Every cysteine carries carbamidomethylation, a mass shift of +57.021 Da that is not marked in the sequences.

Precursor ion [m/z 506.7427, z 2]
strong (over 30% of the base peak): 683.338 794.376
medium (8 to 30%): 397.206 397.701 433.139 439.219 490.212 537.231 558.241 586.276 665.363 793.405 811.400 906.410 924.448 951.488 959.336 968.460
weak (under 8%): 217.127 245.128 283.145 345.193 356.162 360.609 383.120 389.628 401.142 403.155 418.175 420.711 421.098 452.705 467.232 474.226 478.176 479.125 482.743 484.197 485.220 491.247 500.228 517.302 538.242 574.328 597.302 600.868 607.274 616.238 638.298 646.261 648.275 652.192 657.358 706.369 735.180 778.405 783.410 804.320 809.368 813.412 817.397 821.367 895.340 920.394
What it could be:
1) SNQPFYEK | 95%
Modifications: none
Elemental formula: C46H65N11O15
Monoisotopic mass: 1011.4662 Da
Intensity explained: 35%
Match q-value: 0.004
Observed mass: 1011.471 Da
Peaks accounted for: 439.219 y3 | 537.231 int(PFYE) | 586.276 y4 | 683.338 y5 | 794.376 y6-NH3 | 811.400 y6

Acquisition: Derived from Flavobacterium johnsoniae. Outer membrane fractions of Flavobacterium johnsoniae wild type and lolA1 or lolB1 deletion strains grown in rich CYE medium were compared by label-free proteomics. The aim was to see which outer membrane proteins and lipoproteins, especially gliding and Type IX secretion components, depend on LolA1 and LolB1. Protease for the digest: trypsin. The mass spectrometer used for acquisition was timsTOF Pro.